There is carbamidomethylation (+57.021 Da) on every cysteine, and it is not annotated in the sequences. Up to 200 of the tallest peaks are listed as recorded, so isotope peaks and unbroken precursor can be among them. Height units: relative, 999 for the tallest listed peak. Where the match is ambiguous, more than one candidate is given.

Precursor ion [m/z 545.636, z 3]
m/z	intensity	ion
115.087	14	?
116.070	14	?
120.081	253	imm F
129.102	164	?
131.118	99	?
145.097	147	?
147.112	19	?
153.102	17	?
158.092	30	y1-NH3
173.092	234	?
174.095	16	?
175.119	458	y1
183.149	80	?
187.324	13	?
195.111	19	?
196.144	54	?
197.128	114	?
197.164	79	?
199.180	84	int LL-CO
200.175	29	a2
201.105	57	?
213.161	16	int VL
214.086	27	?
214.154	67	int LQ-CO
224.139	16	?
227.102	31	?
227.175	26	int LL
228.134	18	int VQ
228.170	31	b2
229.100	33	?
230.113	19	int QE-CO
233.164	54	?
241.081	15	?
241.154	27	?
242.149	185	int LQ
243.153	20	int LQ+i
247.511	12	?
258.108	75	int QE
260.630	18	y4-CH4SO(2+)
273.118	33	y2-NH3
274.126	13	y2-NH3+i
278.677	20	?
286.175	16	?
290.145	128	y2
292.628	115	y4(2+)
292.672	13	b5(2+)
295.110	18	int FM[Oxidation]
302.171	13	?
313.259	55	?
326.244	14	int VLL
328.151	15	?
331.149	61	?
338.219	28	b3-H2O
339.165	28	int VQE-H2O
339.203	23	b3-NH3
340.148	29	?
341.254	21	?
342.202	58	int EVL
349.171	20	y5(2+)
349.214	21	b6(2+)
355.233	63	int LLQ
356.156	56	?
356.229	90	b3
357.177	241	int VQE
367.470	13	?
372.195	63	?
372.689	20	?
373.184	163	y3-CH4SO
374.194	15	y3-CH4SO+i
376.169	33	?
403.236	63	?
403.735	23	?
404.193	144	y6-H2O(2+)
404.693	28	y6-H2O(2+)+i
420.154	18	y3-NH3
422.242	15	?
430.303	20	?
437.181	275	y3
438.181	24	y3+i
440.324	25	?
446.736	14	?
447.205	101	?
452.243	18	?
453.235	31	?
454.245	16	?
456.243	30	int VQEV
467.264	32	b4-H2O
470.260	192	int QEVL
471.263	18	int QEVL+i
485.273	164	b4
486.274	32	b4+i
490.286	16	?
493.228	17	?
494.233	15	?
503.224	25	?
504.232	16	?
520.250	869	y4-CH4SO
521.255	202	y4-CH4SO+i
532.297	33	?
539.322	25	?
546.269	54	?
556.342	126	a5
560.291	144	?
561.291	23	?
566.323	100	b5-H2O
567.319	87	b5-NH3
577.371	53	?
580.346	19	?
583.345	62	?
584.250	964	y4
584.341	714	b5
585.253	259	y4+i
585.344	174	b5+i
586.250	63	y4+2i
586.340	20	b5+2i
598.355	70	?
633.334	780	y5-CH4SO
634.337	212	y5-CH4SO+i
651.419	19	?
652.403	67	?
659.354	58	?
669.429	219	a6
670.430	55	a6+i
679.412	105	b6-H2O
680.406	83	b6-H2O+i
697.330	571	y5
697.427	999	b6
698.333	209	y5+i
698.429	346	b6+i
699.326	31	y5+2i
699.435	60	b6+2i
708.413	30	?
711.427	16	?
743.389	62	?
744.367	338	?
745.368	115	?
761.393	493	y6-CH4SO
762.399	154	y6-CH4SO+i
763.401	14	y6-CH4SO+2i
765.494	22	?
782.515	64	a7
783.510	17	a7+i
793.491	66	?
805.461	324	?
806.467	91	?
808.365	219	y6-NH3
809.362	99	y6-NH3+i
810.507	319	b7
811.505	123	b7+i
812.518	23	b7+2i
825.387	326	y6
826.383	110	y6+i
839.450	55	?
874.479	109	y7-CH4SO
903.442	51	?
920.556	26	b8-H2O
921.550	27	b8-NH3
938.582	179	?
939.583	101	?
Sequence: KVQEVLLQLFM[Oxidation]DR, 99%
PTMs: oxidation on M11
Measured neutral mass: 1633.886 Da
Residues the ladder does not order: K1-V2

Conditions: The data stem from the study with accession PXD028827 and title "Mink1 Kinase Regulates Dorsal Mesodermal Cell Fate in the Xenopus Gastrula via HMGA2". Sample: Xenopus tropicalis. Conditions of this sample: material: whole embryo lysate, soluble fraction; genotype: wild type; treatment: uninjected control; time: stage 10. These spectra were measured on LTQ Orbitrap Elite.